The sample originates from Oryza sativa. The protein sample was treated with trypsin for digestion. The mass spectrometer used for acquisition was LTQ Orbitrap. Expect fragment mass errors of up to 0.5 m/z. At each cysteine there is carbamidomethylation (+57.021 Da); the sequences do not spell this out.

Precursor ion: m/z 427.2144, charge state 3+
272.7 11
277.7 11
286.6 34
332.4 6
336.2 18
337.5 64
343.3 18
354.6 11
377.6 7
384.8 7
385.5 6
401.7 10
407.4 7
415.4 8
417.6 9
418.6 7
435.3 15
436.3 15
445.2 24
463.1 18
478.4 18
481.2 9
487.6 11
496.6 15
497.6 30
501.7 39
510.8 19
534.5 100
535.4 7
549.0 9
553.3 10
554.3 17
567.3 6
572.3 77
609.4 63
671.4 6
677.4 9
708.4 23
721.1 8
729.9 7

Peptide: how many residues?
Length: 10 residues.

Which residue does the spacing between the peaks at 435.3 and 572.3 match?
The residue mass of histidine (H) is 137.1, which matches the gap of 137.0.

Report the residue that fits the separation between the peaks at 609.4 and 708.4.
Delta = 99.0; match: valine (V) (residue mass 99.1).

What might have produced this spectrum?
#1 RYDHVMSMIK (confidence 99%)

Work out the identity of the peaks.
286.6 b4++ | 336.2 b5++ | 354.6 y6++ | 401.7 b6++ | 407.4 a3 | 435.3 b3 | 436.3 b7-H2O++ | 445.2 b7++ | 478.4 y4 | 510.8 b8++ | 554.3 b4-H2O | 567.3 b9++ | 572.3 b4 | 609.4 y5 | 671.4 b5 | 708.4 y6

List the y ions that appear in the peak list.
y4, y5 and y6.

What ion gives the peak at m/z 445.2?
At m/z 445.2 the ion is b7++, which denotes the first 7 residues (RYDHVMS), charge 2+.

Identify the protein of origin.
Coatomer subunit alpha-1 (Os03g0711400, Q9AUR8), residues 609 to 618 (shared; other genes: 2).